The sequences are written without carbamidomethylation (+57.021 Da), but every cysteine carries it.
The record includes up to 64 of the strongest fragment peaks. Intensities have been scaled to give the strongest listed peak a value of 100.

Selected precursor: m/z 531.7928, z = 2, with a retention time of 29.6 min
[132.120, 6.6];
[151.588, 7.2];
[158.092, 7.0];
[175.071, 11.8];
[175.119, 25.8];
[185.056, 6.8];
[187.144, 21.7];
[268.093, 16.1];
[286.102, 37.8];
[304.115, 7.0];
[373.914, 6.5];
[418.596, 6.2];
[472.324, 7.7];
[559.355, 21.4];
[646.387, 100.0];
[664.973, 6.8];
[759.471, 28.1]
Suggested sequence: DSTLSSIAIR (99%)
Mods: none
Molecular formula: C44H79N13O17
Calculated monoisotopic mass: 1061.5717 Da
Error: -0.6 ppm
Share of listed intensity explained: 78%
Residues whose order the peaks leave open: D1-T3, I7-I9
Assigned peaks:
- 158.092: y1-NH3
- 175.071: a2
- 175.119: y1
- 185.056: b2-H2O
- 286.102: b3-H2O
- 304.115: b3
- 472.324: y4
- 559.355: y5
- 646.387: y6
- 759.471: y7

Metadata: Conditions of this sample: organism: Plasmodium falciparum. Cleavage enzyme: trypsin. The fragments were produced by HCD.